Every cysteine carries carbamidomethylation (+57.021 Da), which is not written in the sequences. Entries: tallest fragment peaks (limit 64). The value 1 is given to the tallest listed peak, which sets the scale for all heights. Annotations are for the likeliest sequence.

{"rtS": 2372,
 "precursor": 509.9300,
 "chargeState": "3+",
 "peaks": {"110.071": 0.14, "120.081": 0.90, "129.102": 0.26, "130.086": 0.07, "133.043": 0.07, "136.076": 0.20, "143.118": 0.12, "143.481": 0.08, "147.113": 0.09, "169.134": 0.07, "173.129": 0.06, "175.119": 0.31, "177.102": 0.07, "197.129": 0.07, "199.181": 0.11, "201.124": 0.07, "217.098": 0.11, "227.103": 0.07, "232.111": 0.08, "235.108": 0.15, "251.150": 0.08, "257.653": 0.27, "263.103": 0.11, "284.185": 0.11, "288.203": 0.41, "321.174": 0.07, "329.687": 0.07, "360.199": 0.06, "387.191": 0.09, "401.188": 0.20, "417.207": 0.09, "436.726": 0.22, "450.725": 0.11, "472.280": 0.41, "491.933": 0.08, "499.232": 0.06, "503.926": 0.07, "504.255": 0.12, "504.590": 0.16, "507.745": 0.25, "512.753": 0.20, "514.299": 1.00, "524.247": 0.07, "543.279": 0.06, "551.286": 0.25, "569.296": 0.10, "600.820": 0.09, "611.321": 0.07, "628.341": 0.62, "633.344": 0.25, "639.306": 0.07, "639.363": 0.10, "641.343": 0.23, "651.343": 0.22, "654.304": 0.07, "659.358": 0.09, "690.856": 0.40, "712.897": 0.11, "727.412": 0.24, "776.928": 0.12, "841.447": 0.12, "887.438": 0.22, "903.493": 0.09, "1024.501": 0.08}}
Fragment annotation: y1 175.119 | y2 288.203 | y4 514.299 | y4++ 257.653 | y5 628.341 | y6 727.412 | y7 887.438 | y8 1024.501 | y8++ 512.753 | y9++ 569.296 | y10++ 633.344 | y11++ 690.856 | b2 263.103 | b5 641.343 | b5++ 321.174 | b6++ 401.188 | b7++ 450.725 | b8++ 507.745 | y5-NH3 611.321 | b8-NH3++ 499.232 | a2 235.108 | p-H2O+++ 503.926 | p-NH3+++ 504.255 | int. PE 227.103 | int. IH 251.150 | immonium H 110.071 | immonium F 120.081 | immonium C(cam) 133.043 | p-NH3+++ iso1 504.590
Match: FDKIHCVNPEIR
How sure: near certain
Modified residues: only the fixed ones | Molecular formula: C67H106N20O19S | Monoisotopic mass: 1526.7664 Da | Mass error: +1.2 ppm | Matched intensity: 63% | Bonds covered: 10 of 11 | Protein match: Chromosome condensation protein dpy-27 (dpy-27, P48996) | Position in protein: 703-714 | Species: Caenorhabditis elegans | Specificity: one end was not made by the enzyme | Residues the ladder does not order: P9-E10

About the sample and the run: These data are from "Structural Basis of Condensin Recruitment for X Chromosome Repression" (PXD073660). Organism: Caenorhabditis elegans. Recorded for this sample: treatment: BS3 cross-linking; dose: 0.5 mM BS3; extract: in-gel trypsin digest of cross-linked bands. The digesting enzyme was trypsin. Spectrometer: Orbitrap Ascend.